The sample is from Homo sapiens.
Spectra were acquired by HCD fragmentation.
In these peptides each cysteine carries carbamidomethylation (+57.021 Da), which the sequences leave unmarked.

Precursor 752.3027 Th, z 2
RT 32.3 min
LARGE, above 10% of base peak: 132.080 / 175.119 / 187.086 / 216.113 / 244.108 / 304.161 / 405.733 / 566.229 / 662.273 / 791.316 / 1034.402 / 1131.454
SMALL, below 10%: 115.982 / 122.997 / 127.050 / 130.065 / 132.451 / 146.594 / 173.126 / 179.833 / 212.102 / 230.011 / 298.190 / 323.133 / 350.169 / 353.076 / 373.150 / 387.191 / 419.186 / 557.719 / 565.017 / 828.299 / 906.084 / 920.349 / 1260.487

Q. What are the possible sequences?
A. {"GWEPNEENEDER": "confident"}

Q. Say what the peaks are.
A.
y1 175.119
y2 304.161
y3 419.186
y5 662.273
y6 791.316
y7 920.349
y8 1034.402
y9 1131.454
y9++ 566.229
y10 1260.487
b2 244.108
b3 373.150
y9-NH3++ 557.719
a2 216.113
PN internal 212.102

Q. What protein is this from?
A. CD44 antigen (CD44, P16070), residues 275 to 286.

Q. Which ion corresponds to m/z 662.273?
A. That peak, m/z 662.273, is y5: the last 5 residues (NEDER), charge 1+.